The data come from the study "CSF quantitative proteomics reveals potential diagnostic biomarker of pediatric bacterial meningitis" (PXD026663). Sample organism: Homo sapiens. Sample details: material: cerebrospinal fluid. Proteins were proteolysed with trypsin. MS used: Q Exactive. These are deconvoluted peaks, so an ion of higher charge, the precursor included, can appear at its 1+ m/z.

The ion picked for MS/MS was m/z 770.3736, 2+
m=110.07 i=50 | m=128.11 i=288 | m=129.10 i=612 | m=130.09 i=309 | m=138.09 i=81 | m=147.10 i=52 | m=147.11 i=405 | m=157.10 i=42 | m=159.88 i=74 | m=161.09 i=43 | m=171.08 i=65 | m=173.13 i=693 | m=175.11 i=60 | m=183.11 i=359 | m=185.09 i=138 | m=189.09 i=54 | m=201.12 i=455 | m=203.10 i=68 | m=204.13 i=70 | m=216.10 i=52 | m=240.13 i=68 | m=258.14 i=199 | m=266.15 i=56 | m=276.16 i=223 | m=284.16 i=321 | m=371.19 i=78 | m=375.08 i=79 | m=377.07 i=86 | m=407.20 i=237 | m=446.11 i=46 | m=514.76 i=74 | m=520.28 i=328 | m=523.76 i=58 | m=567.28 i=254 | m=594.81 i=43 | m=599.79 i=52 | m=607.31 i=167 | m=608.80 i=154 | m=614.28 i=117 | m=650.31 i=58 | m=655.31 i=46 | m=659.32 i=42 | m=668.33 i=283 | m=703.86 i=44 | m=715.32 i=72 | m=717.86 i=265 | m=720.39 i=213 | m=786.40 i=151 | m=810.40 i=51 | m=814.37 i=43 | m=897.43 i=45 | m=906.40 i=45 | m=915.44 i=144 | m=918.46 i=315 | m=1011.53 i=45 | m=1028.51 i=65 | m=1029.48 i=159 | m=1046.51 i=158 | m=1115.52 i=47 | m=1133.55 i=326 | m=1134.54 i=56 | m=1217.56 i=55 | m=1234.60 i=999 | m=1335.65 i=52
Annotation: y1 = 147.11, y2 = 276.16, y3 = 407.20, y4 = 520.28, y5 = 607.31, y6 = 720.39, b2 = 201.12, b10 = 1133.55, y1-18 = 129.10, y1-17 = 130.09, y2-18 = 258.14, b2-18 = 183.11, b3-18 = 284.16, b4-18 = 371.19, a2 = 173.13, int. TS-28 = 161.09, int. TS-18 = 171.08, int. TT-28 = 175.11, int. TT-18 = 185.09, int. TS = 189.09, int. TT = 203.10, int. SQ = 216.10
Best match: VTTSQD[+57.0215]MLSIMEK
Confidence: 60%
Close rivals: VTTSQDM[+57.0215]LSIMEK (10%)
Localization is not certain.